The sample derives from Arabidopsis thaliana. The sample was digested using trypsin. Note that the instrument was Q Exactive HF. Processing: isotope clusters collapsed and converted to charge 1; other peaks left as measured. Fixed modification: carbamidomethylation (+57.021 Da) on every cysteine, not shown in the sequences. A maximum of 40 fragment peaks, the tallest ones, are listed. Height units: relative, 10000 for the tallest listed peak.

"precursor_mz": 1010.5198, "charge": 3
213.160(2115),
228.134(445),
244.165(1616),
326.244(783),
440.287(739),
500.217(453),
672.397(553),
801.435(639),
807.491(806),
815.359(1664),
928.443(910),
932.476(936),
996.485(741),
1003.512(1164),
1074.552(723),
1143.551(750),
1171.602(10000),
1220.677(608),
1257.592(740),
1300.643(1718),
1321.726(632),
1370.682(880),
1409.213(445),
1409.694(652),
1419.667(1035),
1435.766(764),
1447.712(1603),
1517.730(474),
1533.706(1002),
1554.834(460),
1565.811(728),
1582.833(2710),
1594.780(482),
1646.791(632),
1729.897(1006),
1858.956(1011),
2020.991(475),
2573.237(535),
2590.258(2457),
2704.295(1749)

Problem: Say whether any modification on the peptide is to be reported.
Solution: Nope.

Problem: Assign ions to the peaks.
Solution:
244.165: y2 +PK
672.397: y6
801.435: y7 +E
932.476: y8 +M
1003.512: y9 +A
1074.552: y10 +A
1171.602: y11 +P
1300.643: y12 +E
1447.712: y13 +F
1594.780: y14 +F
2590.258: y23
2704.295: y24 +N
213.160: b2 +VI
326.244: b3 +I
440.287: b4 +N
807.491: b7 +PNR
1220.677: b11
1321.726: b12 +T
1435.766: b13 +N
1582.833: b14 +F
1729.897: b15 +F
1858.956: b16 +E
2573.237: y23-NH3
1565.811: b14-NH3
1554.834: a14
228.134: internal-IN
500.217: internal-PAAME

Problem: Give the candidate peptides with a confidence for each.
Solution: VIINPNRPSTQTNFFEPAAMESIDIPK
Reliability: almost certain, 99%

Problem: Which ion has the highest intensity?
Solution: Assignment for m/z 1171.602: y11, i.e. the last 11 residues (PAAMESIDIPK), charge 1+.

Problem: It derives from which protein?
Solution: Transducin/WD40 repeat-like superfamily protein (TWD40-1, F4J0P2), residues 277 to 303; number of other genes with the same peptide: 5.

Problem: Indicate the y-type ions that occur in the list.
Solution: y2, y6, y7, y8, y9, y10, y11, y12, y13, y14, y23 and y24.

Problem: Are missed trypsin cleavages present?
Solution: No, none.